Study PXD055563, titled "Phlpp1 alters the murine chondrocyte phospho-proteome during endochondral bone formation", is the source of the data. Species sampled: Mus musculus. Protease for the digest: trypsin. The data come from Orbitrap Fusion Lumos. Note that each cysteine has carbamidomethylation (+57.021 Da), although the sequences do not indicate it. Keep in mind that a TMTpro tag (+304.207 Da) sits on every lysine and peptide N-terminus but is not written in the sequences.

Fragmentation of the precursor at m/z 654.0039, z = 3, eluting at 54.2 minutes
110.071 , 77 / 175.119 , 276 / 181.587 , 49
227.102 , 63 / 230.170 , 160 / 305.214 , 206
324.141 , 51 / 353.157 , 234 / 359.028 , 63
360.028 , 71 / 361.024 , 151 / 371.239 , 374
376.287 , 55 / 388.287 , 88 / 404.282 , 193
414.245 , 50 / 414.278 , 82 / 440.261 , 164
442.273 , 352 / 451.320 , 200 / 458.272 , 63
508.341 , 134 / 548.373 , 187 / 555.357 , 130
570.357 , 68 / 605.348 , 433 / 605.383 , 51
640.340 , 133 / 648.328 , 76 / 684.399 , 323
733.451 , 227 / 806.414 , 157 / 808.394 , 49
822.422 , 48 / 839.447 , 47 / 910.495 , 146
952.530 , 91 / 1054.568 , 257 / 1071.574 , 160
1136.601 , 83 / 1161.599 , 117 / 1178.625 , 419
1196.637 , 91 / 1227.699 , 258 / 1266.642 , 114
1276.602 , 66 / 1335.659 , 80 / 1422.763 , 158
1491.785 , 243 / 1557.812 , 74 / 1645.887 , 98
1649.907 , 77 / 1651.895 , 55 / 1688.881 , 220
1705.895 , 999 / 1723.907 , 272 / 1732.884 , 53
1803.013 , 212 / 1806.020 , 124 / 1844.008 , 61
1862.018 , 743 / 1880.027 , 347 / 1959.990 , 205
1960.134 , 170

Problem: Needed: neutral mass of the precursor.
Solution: 1958.990 Da, where the mass equals 3 times (m/z − 1.00728).

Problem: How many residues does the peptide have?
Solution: Residue count: 14.

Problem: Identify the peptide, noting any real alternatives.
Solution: HIEPELAGRDS[+79.9663]PVR (99%)

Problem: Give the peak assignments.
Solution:
110.071 → immonium H
175.119 → y1
305.214 → tag ion
371.239 → y3
414.278 → a1
440.261 → y4-H3PO4
442.273 → b1
555.357 → b2
648.328 → parent-NH3(3+)
684.399 → b3
839.447 → y8-H3PO4
910.495 → b5
952.530 → y9-H3PO4
1178.625 → y11-H3PO4
1276.602 → y11
1422.763 → b10
1491.785 → b11-H3PO4
1959.990 → parent

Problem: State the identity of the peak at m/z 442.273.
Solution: Ion b1 is the peak at m/z 442.273: the first residue (H), charge 1+.

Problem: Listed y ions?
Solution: y1, y3 and y11.